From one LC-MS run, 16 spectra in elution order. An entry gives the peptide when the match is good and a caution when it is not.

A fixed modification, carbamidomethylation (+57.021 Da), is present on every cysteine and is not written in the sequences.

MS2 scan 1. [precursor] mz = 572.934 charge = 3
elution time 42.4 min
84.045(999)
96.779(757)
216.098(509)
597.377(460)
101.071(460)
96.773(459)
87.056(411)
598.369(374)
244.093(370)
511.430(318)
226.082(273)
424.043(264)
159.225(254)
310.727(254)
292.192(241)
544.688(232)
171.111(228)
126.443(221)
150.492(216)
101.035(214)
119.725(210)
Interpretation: unassigned
Measured neutral mass: 1715.780 Da

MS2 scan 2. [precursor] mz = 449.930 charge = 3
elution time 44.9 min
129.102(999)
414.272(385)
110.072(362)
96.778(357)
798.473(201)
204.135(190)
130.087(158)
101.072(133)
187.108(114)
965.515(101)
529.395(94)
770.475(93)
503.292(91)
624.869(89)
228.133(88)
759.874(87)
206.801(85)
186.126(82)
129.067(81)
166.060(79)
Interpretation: VDKAGNIHVPIGK, strong, 90%
PTMs: none
Share of listed intensity explained: 62%
Bond coverage: 3 of 12
Protein: Large ribosomal subunit protein uL1 (rplA, Q06797)
Position in protein: 165-177
Measured neutral mass: 1346.768 Da
Stretches of unproven order: V1-K3, A4-V9, P10-I11, G12-K13
Peak identities: 204.135 y(2); 414.272 y(4); 503.292 y(10)++; 129.102 y(1)-H2O; 130.087 y(1)-NH3; 186.126 y(2)-H2O; 187.108 a(2); 110.072 imm(H)

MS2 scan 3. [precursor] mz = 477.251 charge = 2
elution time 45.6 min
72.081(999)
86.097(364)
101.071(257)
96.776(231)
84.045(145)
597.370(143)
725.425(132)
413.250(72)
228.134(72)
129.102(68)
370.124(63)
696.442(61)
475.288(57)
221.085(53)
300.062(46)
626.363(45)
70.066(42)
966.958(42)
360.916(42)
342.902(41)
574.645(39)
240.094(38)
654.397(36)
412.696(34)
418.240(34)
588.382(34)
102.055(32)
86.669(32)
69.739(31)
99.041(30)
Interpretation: unassigned
Measured neutral mass: 952.487 Da

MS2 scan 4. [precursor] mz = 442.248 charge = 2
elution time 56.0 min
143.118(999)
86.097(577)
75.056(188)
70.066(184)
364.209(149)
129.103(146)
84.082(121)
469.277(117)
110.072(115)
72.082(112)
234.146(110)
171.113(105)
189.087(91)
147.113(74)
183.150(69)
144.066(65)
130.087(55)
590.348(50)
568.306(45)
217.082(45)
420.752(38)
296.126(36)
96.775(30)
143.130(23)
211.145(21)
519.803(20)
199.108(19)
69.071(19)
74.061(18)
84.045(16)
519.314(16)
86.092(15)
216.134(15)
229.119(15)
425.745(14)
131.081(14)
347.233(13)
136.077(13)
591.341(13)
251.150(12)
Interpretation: SKAYSISK, weak, 50%
Measured neutral mass: 882.481 Da
Peak identities: 147.113 y(1); 234.146 y(2); 347.233 y(3); 216.134 b(2); 129.103 y(1)-H2O; 130.087 y(1)-NH3; 199.108 b(2)-NH3; 84.082 imm(K-NH3); 86.097 imm(L/I); 136.077 imm(Y)

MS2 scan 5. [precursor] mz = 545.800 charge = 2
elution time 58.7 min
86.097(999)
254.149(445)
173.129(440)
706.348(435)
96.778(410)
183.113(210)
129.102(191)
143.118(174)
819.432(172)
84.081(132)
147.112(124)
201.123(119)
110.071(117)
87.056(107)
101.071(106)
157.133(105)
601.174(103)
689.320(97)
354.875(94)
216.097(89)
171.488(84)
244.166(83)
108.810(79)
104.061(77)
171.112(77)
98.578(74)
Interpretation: LSAIQSMVNK, strong, 85%
PTMs: none
Share of listed intensity explained: 73%
Bond coverage: 4 of 9
Protein: Methyl-accepting chemotaxis protein McpC (mcpC, P54576)
Position in protein: 184-193
Measured neutral mass: 1089.585 Da
Stretches of unproven order: L1-S2, Q5-N9
Peak identities: 147.112 y(1); 706.348 y(6); 819.432 y(7); 201.123 b(2); 129.102 y(1)-H2O; 689.320 y(6)-NH3; 183.113 b(2)-H2O; 254.149 b(3)-H2O; 173.129 a(2); 244.166 a(3); 216.097 int(QS); 84.081 imm(K-NH3); 86.097 imm(L/I); 87.056 imm(N); 101.071 imm(Q)

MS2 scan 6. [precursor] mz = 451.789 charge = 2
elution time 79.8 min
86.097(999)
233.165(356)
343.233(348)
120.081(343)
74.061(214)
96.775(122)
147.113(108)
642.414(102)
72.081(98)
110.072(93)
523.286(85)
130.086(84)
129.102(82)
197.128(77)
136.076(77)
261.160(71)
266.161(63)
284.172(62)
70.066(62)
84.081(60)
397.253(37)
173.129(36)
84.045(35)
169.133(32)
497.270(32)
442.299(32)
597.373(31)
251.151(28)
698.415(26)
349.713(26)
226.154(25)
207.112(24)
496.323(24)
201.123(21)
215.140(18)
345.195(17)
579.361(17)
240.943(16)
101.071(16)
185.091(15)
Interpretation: LFSIVPVK, weak, 40%
Measured neutral mass: 901.563 Da
Peak identities: 147.113 y(1); 343.233 y(3); 442.299 y(4); 642.414 y(6); 261.160 b(2); 129.102 y(1)-H2O; 130.086 y(1)-NH3; 233.165 a(2); 169.133 int(VP-CO); 173.129 int(SI-CO); 197.128 int(VP); 201.123 int(SI); 70.066 imm(P); 72.081 imm(V); 84.081 imm(K-NH3); 86.097 imm(L/I); 120.081 imm(F)

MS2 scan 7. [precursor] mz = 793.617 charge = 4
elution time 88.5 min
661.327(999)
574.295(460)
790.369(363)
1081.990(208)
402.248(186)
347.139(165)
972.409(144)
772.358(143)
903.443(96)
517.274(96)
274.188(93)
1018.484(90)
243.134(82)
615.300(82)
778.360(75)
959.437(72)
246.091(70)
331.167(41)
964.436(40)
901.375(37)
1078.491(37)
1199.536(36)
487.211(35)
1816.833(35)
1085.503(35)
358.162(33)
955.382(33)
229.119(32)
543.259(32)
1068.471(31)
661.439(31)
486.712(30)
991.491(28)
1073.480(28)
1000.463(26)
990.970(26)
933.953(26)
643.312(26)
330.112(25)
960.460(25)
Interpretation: [+42.0106]-MNM[+15.9949]TINEDALNWYKEELDLESGDQVR, moderate, 70%; else [+42.0106]-M[+15.9949]NMTINEDALNWYKEELDLESGDQVR, very weak, 20%
The fragments leave the site open.
Protein: Pyruvate dehydrogenase inhibitor (pdhI, Q45063)
Position in protein: 1-26
Measured neutral mass: 3170.439 Da
Peak identities under the best match: 274.188 y(2); 402.248 y(3); 517.274 y(4); 574.295 y(5); 661.327 y(6); 331.167 y(6)++; 790.369 y(7); 1018.484 y(9); 933.953 y(15)++; 990.970 y(16)++; 643.312 y(6)-H2O; 772.358 y(7)-H2O; 1000.463 y(9)-H2O; 1068.471 b(17)-H2O++; 229.119 int(LD); 243.134 int(EL); 358.162 int(ELD)

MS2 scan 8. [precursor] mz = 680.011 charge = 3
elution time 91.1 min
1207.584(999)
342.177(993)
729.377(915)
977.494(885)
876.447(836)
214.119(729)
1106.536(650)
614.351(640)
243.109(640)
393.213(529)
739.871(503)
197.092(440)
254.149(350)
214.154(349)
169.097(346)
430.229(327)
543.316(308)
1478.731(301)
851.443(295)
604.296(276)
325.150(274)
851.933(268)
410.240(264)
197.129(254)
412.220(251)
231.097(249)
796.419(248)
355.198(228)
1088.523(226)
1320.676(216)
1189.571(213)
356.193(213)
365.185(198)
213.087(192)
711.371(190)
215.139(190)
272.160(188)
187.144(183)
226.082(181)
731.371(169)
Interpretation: unidentified
Measured neutral mass: 2037.011 Da

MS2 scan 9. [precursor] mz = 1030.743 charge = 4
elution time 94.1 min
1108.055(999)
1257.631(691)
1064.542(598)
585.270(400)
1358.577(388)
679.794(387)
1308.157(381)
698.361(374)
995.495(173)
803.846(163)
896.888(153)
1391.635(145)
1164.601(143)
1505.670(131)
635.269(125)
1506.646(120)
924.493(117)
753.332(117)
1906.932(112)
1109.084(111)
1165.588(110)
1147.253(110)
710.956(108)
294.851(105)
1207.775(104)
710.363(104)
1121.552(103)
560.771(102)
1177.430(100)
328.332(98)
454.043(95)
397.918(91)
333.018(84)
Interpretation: VGAQNMHFEESGAFTGEISPVALKDLGVDYCVIGHSER, strong, 90%
PTMs: only the fixed ones
Share of listed intensity explained: 74%
Bond coverage: 10 of 37
Protein: Triosephosphate isomerase (tpiA, P27876)
Position in protein: 61-98
Measured neutral mass: 4118.943 Da
Stretches of unproven order: V1-A13, G16-E17, P20-L26, G27-D29, Y30-V32, G34-R38
Peak identities: 585.270 y(5); 698.361 y(6); 560.771 y(9)++; 1391.635 y(12); 1064.542 y(19)++; 1108.055 y(20)++; 1164.601 y(21)++; 1257.631 y(23)++; 1308.157 y(24)++; 1358.577 b(13); 679.794 b(13)++; 1505.670 b(14); 753.332 b(14)++; 803.846 b(15)++; 896.888 b(17)++; 635.269 b(12)-H2O++

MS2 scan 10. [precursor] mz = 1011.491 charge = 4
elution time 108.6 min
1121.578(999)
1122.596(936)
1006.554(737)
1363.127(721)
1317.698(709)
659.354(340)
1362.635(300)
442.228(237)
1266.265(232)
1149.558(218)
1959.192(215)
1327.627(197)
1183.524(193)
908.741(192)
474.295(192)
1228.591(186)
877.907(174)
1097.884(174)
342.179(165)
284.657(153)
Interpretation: none found
Measured neutral mass: 4041.935 Da

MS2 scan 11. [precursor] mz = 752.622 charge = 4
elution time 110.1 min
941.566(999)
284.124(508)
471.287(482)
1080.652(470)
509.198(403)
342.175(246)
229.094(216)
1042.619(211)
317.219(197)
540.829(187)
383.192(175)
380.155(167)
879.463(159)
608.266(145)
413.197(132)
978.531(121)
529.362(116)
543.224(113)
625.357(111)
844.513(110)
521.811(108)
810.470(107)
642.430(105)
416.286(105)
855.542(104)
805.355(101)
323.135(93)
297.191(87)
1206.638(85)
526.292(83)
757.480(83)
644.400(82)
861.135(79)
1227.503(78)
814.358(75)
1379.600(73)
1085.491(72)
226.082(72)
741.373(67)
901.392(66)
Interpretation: [-17.0265]-QNPGEVCPAKWEEGGETLTPSLDLVGKI, very strong, 99%
PTMs: cyclisation to pyroglutamate on the N-terminus
Share of listed intensity explained: 64%
Bond coverage: 14 of 27
Protein: Alkyl hydroperoxide reductase C (ahpC, P80239)
Position in protein: 160-187
Measured neutral mass: 3006.459 Da
Stretches of unproven order: Q1-N2, C7-W11, E13-L18, D23-L24, G26-I28
Peak identities: 317.219 y(3); 416.286 y(4); 644.400 y(6); 757.480 y(7); 844.513 y(8); 941.566 y(9); 471.287 y(9)++; 1042.619 y(10); 521.811 y(10)++; 879.463 y(17)++; 226.082 b(2); 323.135 b(3); 380.155 b(4); 509.198 b(5); 608.266 b(6); 1379.600 b(12); 284.124 int(PGE); 297.191 int(PAK); 383.192 int(PGEV); 543.224 int(PGEVC); 625.357 int(PSLDLV)
Further peaks fit a co-eluting peptide: NNILSQASQAM[+15.9949]LAQANQQPQNVLQLLR/4 at m/z 752.65, with 229.094 b(2); 342.175 b(3); 642.430 y(5); 855.542 y(7); 1080.652 y(9)

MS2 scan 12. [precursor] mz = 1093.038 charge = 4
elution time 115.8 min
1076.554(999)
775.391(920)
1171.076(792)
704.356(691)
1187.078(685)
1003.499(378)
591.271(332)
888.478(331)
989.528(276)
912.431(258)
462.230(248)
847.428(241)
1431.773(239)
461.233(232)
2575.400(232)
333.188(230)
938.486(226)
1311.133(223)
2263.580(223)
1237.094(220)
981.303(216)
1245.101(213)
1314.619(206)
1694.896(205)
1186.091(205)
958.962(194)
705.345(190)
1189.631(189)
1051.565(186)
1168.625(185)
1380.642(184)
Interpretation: unknown
Measured neutral mass: 4368.123 Da

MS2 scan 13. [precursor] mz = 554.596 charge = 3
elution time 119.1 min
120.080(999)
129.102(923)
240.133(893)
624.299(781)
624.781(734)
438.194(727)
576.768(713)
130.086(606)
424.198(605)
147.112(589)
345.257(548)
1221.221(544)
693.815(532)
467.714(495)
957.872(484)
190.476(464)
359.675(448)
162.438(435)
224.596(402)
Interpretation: unidentified
Measured neutral mass: 1660.766 Da

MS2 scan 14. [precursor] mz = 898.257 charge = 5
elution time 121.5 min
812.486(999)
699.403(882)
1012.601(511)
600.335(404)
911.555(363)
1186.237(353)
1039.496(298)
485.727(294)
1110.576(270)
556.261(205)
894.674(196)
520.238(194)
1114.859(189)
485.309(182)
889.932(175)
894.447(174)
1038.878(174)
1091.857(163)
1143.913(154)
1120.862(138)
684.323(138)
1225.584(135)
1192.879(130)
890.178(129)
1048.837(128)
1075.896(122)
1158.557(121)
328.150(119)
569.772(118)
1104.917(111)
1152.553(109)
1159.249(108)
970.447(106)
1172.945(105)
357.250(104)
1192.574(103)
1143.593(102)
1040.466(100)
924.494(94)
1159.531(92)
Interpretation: unidentified
Measured neutral mass: 4486.249 Da

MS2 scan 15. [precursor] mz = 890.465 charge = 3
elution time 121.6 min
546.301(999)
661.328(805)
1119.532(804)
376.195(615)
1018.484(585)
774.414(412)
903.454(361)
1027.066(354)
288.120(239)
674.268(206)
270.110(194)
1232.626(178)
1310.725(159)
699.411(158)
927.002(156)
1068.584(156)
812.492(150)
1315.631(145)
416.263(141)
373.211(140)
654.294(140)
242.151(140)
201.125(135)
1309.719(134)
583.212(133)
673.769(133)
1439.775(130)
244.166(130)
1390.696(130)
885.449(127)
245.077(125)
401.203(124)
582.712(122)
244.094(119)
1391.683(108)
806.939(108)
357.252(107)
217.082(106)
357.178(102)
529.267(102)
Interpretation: no reliable match
Measured neutral mass: 2668.373 Da

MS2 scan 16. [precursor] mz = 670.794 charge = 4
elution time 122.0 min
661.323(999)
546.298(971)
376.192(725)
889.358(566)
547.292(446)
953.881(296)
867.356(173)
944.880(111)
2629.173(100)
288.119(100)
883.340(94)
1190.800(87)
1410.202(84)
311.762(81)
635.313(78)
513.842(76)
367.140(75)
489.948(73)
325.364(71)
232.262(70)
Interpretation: no peptide assigned
Measured neutral mass: 2679.147 Da

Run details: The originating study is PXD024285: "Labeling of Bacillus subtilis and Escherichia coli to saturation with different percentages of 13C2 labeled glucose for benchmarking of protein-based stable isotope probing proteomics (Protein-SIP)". Species listed for the study: Escherichia coli and Bacillus subtilis subsp. subtilis 6051-HGW. Recorded for this sample: strain: ATCC 6051; material: cells; medium: Bacillus minimal medium with glucose; treatment: glucose-2-13C labeling; dose: 0% 13C2 glucose (natural abundance). Digested with trypsin. Instrument: Q Exactive Plus, HCD.